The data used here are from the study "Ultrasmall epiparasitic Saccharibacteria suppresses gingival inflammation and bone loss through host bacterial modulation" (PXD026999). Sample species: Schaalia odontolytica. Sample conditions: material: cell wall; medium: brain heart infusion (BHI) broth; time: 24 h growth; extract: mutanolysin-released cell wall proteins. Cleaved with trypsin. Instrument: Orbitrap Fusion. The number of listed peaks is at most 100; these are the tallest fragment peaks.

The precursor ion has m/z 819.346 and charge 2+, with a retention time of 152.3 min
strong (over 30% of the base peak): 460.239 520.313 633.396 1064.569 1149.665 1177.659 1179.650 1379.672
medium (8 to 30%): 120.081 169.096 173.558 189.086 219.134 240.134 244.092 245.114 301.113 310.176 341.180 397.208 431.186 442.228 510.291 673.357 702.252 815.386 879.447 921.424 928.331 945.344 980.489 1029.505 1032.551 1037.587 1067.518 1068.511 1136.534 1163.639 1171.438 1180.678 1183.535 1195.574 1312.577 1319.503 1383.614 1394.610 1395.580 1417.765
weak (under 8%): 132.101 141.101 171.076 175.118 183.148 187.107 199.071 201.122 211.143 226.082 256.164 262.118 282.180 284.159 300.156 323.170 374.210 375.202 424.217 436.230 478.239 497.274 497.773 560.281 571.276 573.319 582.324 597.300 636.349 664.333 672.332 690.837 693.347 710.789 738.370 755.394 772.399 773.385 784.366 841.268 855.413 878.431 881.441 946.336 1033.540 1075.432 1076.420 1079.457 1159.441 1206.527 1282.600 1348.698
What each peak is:
132.101 y1
219.134 y2
693.347 y6
1206.527 y11
1394.610 y13
244.092 b2
301.113 b3
945.344 b9
1171.438 b11
201.122 y2-H2O
226.082 b2-H2O
841.268 b8-NH3
120.081 imm. F
Putative peptide: NEGMDSSHSPEFTSL
Confidence: likely